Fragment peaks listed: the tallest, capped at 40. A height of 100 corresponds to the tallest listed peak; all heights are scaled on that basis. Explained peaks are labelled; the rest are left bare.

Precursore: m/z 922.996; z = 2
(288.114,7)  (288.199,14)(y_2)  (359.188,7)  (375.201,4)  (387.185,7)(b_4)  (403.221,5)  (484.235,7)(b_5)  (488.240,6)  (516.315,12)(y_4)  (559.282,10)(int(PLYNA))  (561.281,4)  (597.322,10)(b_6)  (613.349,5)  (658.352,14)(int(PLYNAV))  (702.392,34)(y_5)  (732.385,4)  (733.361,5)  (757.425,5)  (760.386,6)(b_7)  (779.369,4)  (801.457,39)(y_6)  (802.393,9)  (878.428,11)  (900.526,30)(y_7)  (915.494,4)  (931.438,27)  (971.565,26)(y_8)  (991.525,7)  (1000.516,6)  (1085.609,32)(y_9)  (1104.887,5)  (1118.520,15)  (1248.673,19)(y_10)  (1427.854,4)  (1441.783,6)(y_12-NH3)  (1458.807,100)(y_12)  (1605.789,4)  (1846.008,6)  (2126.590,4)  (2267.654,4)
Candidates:
1) VTGEPLYNAVVWLDLR, very strong, 99%
Modifications: none | Chemical formula: C86H133N21O24 | Monoisotopic mass: 1843.9832 Da | Cleavages seen: 10 of 15 | Protein: Glycerol kinase (Gk, Q64516) | Location: 103-118 | Order taken from the database: V1-E4, L13-D14, L15-R16

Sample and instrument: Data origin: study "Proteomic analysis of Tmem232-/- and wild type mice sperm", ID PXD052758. The material is from Mus musculus. Conditions of this sample: material: sperm from caudal epididymis; time: 8 weeks old; multiplexed genotypes: Tmem232 knockout and wild type. Protease: trypsin. Mass spectrometer: timsTOF Pro. Fragment peaks have been charge-reduced to 1+ wherever their charge could be determined.